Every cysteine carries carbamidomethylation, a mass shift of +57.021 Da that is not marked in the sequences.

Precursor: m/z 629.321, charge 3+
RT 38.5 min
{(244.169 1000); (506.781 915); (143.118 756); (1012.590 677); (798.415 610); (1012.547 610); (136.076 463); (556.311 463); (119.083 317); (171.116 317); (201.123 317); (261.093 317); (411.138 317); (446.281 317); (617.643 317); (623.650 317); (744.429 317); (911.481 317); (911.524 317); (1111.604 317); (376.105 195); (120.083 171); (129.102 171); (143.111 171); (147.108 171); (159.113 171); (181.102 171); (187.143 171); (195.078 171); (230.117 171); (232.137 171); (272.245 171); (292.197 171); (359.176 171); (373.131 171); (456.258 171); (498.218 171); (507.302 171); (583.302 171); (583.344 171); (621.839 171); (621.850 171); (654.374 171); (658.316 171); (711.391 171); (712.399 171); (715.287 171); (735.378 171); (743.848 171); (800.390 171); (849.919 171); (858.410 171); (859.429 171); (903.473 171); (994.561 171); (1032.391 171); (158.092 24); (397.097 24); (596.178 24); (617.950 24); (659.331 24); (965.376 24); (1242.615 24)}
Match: GLTQDEMVTLSGAHTIGR, firm, 99%
Modified residues: none
Intensity explained: 58%
Cleavages seen: 12 of 17
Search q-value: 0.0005
Neutral mass: 1884.941 Da
Fragment ions: 143.118 a2 | 158.092 y1-NH3 | 171.116 b2 | 201.123 int VT | 230.117 int TQ | 232.137 y2 | 244.169 a3 | 261.093 int EM | 373.131 int QDE | 446.281 y4 | 456.258 y9++ | 498.218 b5-NH3 | 506.781 y10++ | 556.311 y11++ | 583.344 y5 | 621.839 y12++ | 623.650 parent-NH3+++ | 654.374 y6 | 711.391 y7 | 735.378 y14-NH3++ | 743.848 y14++ | 798.415 y8 | 849.919 y16-NH3++ | 858.410 y16++ | 911.524 y9 | 994.561 y10-H2O | 1012.547 y10 | 1111.604 y11 | 1242.615 y12

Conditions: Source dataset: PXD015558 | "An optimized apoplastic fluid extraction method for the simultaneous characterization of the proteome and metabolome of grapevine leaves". The analysed material came from Vitis vinifera. Sample details: material: leaf apoplastic fluid; extract: apoplastic proteins, methanol/ammonium acetate precipitated, in-gel trypsin digest. Proteins were digested with trypsin. Instrument of acquisition: TripleTOF 6600.